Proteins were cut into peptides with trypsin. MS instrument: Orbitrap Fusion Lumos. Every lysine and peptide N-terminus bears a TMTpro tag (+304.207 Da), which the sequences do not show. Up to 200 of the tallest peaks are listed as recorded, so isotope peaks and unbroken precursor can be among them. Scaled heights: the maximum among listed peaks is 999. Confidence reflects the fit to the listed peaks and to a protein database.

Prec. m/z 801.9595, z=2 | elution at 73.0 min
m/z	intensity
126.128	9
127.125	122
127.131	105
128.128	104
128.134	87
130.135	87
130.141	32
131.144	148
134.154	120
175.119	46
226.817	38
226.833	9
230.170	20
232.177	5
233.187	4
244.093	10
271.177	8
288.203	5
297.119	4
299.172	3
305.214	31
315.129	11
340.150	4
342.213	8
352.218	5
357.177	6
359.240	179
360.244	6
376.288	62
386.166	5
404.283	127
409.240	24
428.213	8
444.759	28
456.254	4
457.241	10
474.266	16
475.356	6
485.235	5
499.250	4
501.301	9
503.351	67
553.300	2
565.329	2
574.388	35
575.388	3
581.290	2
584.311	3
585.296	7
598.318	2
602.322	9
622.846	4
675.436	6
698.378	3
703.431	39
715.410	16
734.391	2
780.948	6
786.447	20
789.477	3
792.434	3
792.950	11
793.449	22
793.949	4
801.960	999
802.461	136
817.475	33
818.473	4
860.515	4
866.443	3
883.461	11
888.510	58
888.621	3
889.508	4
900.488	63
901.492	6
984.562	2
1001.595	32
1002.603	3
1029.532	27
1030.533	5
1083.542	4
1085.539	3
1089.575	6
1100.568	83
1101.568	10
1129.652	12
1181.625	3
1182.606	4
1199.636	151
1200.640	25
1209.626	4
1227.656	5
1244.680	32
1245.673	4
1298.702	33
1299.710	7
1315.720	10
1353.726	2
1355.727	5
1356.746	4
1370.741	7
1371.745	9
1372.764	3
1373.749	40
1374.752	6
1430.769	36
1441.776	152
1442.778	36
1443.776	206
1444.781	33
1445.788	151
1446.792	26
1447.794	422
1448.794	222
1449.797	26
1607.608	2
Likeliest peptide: VVAENALQDALR
Reliability: 99%
PTMs: only the fixed ones | Formula: C63[13C]7H120N18[15N]2O22 | Monoisotopic mass: 1601.9062 Da | Precursor error: -1.1 ppm | Bond coverage: 11 of 11 | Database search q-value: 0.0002 | Residues the ladder does not order: none
Fragment assignments:
126.13  reporter ion
127.13  reporter ion
127.13  reporter ion
128.13  reporter ion
128.13  reporter ion
130.14  reporter ion
130.14  reporter ion
131.14  reporter ion
134.15  reporter ion
175.12  y1+
244.09  int(EN)
271.18  y2-NH3+
288.20  y2+
297.12  int(AEN-H2O)
299.17  int(NAL)
305.21  whole tag
315.13  int(AEN)
342.21  y3-NH3+
357.18  int(LQD)
359.24  y3+
360.24  y3+ iso1
376.29  a1+
386.17  int(AENA)
404.28  b1+
428.21  int(ENAL)
456.25  y4-H2O+
457.24  y4-NH3+
474.27  y4+
475.36  a2+
503.35  b2+
574.39  b3+
575.39  b3+ iso1
584.31  y5-H2O+
585.30  y5-NH3+
602.32  y5+
675.44  a4+
698.38  y6-NH3+
703.43  b4+
715.41  y6+
786.45  y7+
789.48  a5+
792.95  p-H2O++
793.45  p-NH3++
793.95  p-NH3++ iso1
801.96  p++
802.46  p++ iso1
817.48  b5+
818.47  b5+ iso1
860.52  a6+
883.46  y8-NH3+
888.51  b6+
889.51  b6+ iso1
900.49  y8+
901.49  y8+ iso1
984.56  b7-NH3+
1001.60  b7+
1002.60  b7+ iso1
1029.53  y9+
1030.53  y9+ iso1
1083.54  y10-NH3+
1100.57  y10+
1101.57  y10+ iso1
1129.65  b8+
1181.63  y11-H2O+
1182.61  y11-NH3+
1199.64  y11+
1200.64  y11+ iso1
1227.66  b9-NH3+
1244.68  b9+
1245.67  b9+ iso1
1298.70  b10-NH3+
1299.71  b10-NH3+ iso1
1315.72  b10+